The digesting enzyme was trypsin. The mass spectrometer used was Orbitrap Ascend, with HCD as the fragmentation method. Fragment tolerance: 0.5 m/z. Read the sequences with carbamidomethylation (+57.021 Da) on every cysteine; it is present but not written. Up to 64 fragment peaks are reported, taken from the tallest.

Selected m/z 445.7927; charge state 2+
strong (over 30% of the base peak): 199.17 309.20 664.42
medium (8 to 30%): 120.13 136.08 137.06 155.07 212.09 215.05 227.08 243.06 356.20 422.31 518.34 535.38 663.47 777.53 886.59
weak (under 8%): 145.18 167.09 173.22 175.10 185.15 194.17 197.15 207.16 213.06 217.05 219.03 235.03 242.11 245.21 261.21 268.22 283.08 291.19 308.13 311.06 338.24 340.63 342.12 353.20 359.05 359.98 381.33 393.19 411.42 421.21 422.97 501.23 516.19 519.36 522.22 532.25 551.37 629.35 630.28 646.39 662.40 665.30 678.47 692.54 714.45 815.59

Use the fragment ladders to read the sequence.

Precursor: m/z 445.7927; charge: 2+; neutral mass: 889.571 Da.

Starting from water plus a proton (19.018), the y series reads from the C-terminus:
y? 155.07: +136.05 = a gap (residues unknown)
y? 212.09: +57.02 = G
y? 309.20: +97.11 = P
y? 422.31: +113.11 = L/I
y? 535.38: +113.07 = L/I
y? 664.42: +129.04 = E
y? 777.53: +113.11 = L/I
Remainder from the last y ion to MH+: 113.05 = L/I

Starting from a proton (1.007), the b series reads from the N-terminus:
b2 227.08: +226.07 = maybe E + P, or L/I + L/I; order not shown
b3 356.20: +129.12 = E

So far the sequence reads LLELLPG[136.05 Da], with masses in place of the unread parts. Any L could be I.

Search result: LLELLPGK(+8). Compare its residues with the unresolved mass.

136.05 Da is K(+8), whose residues add up to 136.109.
Calculated mass 889.573 Da; observed 889.571 Da.

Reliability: 0.99
Fragment annotation: 155.07 y1, 194.17 y2-H2O, 199.17 a2, 212.09 y2, 227.08 b2, 268.22 y5 2+, 291.19 y3-H2O, 309.20 y3, 338.24 b3-H2O, 356.20 b3, 422.31 y4, 518.34 y5-NH3, 519.36 y5-NH3 M+1, 535.38 y5, 646.39 y6-H2O, 664.42 y6, 665.30 y6 M+1, 777.53 y7